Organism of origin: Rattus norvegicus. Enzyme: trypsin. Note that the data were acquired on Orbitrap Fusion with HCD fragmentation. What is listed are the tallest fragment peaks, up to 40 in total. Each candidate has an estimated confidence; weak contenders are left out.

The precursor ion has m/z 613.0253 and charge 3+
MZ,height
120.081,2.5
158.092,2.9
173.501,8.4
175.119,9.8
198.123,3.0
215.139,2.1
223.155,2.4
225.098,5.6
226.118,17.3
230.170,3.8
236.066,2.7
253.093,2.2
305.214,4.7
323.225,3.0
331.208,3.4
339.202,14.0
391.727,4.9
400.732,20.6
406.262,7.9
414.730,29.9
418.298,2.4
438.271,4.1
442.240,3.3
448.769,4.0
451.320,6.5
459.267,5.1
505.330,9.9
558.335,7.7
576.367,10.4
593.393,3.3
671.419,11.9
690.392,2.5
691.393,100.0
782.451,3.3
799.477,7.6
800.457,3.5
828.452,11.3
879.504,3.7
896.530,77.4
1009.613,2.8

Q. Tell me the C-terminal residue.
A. The residue is arginine (R).

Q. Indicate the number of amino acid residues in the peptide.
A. 14 amino acid residues.

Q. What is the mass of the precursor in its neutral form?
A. Multiplying (m/z − 1.00728) by 3 gives a neutral mass of 1836.054 Da.

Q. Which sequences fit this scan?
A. (+304.21)-TVADHIPQLVQGVR (0.99)

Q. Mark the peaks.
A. {"691.393": "b4", "896.530": "y8", "414.730": "b5(2+)", "226.118": "int. PQ", "339.202": "int. IPQ", "671.419": "y6", "828.452": "b5", "576.367": "b3", "505.330": "b2", "175.119": "y1", "406.262": "b1", "558.335": "y5", "799.477": "y7", "225.098": "int. DH-CO", "459.267": "y4", "391.727": "y7-NH3(2+)", "305.214": "intact tag", "438.271": "int. PQLV", "448.769": "y8(2+)", "879.504": "y8-NH3", "800.457": "a5", "331.208": "y3", "442.240": "y4-NH3", "198.123": "int. PQ-CO", "158.092": "y1-NH3", "1009.613": "y9", "253.093": "int. DH"}

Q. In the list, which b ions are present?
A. b1, b2, b3, b4 and b5.

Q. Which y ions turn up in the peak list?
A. y1, y3, y4, y5, y6, y7, y8 and y9.